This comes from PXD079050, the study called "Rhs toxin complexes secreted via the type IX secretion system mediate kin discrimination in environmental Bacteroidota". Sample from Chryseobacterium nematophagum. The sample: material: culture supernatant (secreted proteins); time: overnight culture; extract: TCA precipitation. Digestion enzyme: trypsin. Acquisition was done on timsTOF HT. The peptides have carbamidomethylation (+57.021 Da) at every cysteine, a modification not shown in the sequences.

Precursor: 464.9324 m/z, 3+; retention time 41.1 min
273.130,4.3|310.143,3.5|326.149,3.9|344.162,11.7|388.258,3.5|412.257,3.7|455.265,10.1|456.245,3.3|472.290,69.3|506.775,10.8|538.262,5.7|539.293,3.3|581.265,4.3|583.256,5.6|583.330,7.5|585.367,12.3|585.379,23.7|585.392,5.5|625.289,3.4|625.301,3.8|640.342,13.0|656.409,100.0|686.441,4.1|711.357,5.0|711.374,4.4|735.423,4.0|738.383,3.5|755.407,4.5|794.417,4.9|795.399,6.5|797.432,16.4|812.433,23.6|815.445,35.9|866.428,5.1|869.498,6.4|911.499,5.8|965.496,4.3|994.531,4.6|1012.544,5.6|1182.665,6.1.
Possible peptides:
1. PLAVTVTAHDLQK: 0.99
Theoretical neutral mass: 1391.7773 Da | Cleavages seen: 7 of 12 | Protein's organism: Chryseobacterium nematophagum
Marked peaks:
388.258: y3
640.342: y5
711.374: y6
812.433: y7
911.499: y8
456.245: y8^2+
1012.544: y9
506.775: y9^2+
1182.665: y11
794.417: y7-H2O
795.399: y7-NH3
994.531: y9-H2O